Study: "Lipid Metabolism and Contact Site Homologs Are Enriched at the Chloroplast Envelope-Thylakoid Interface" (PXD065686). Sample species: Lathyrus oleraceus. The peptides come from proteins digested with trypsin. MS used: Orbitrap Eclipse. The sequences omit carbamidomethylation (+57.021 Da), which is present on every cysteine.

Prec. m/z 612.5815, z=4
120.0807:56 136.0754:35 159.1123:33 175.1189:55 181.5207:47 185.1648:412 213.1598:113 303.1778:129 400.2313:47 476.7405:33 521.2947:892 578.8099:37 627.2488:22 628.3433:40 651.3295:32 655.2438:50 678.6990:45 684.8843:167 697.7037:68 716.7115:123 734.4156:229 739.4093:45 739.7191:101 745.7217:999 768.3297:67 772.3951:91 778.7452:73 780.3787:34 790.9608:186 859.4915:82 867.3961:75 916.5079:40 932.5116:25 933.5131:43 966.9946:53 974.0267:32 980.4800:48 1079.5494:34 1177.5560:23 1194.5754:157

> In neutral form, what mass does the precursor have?
Take the m/z, subtract 1.00728, multiply what remains by 4, and you get 2446.297 Da.

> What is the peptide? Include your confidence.
  LVSGGSDNHLVLVDLRPSGIDGAR, probability 99%

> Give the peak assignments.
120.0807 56 none
136.0754 35 none
159.1123 33 none
175.1189 55 y1+
181.5207 47 none
185.1648 412 a2+
213.1598 113 b2+
303.1778 129 y3+
400.2313 47 none
476.7405 33 none
521.2947 892 y10++
578.8099 37 y11++
627.2488 22 none
628.3433 40 y12++
651.3295 32 none
655.2438 50 none
678.6990 45 y19+++
684.8843 167 y13++
697.7037 68 y20+++
716.7115 123 y21+++
734.4156 229 y14++
739.4093 45 none
739.7191 101 none
745.7217 999 y22+++
768.3297 67 none
772.3951 91 y8+
778.7452 73 y23+++
780.3787 34 none
790.9608 186 y15++
859.4915 82 y16++
867.3961 75 b9+
916.5079 40 y17++
932.5116 25 none
933.5131 43 none
966.9946 53 none
974.0267 32 y18++
980.4800 48 b10+
1079.5494 34 b11+
1177.5560 23 none
1194.5754 157 none